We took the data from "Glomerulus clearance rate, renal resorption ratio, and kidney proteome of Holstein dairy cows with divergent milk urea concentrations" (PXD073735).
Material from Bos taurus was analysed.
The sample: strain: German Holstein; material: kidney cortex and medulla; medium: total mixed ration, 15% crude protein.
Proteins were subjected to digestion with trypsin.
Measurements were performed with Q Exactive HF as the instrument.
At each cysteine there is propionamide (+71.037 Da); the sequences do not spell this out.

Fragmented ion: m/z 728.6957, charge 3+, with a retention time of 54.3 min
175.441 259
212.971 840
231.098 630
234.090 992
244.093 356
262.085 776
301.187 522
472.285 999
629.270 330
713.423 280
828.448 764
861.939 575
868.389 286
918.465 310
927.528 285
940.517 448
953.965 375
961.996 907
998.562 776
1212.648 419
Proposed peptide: SCSLSSAQHDVAVDLQPLSR
Estimated probability: 0.90
Mods: only the fixed ones
Molecular formula: C90H150N28O33S
Calculated monoisotopic mass: 2183.0641 Da
Precursor mass error: +0.5 ppm
Matched intensity: 67%
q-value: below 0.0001
Protein: Cation-independent mannose-6-phosphate receptor (IGF2R, P08169)
Residues: 333-352
Taxon: Bos taurus
Residues the ladder does not order: S1-C2, S5-H9, D10-V11, L15-Q16, P17-R20
What each peak is: 234.09 a2 | 262.09 b2 | 472.29 y4 | 629.27 b12++ | 713.42 y6 | 828.45 y7 | 861.94 y16++ | 918.47 y17++ | 927.53 y8 | 962.00 y18++ | 998.56 y9 | 1212.65 y11